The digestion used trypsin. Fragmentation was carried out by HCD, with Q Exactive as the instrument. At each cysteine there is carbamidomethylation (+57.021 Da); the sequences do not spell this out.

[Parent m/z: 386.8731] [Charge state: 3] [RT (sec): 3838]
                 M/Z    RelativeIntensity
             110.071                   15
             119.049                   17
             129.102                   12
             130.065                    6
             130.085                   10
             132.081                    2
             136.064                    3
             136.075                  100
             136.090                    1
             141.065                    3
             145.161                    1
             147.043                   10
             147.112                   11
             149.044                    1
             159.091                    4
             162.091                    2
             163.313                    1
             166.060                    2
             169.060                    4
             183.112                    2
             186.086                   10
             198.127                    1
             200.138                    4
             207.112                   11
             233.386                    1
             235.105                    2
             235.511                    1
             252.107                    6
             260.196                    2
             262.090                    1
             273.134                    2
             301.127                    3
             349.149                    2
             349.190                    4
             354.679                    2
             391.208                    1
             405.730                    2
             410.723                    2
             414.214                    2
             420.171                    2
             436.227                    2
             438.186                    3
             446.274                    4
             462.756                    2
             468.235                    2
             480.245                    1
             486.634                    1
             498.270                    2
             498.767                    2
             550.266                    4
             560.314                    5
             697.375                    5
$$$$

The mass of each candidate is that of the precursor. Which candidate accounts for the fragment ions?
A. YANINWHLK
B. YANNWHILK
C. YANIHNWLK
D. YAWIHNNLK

It is C, YANIHNWLK.

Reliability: 0.99
Fragment ions: Imm-H (110.071) | y1-H2O (129.102) | y1-NH3 (130.085) | Imm-Y (136.075) | y1 (147.112) | Imm-W (159.091) | internal AN (186.086) | a2 (207.112) | b2 (235.105) | internal HN (252.107) | y2 (260.196) | internal NW-CO (273.134) | internal NW (301.127) | b3 (349.149) | y5²⁺ (349.190) | y6²⁺ (405.730) | internal NWL (414.214) | internal ANIH (436.227) | internal HNW (438.186) | y3 (446.274) | y7²⁺ (462.756) | y8²⁺ (498.270) | y8²⁺+i (498.767) | y4 (560.314) | y5 (697.375)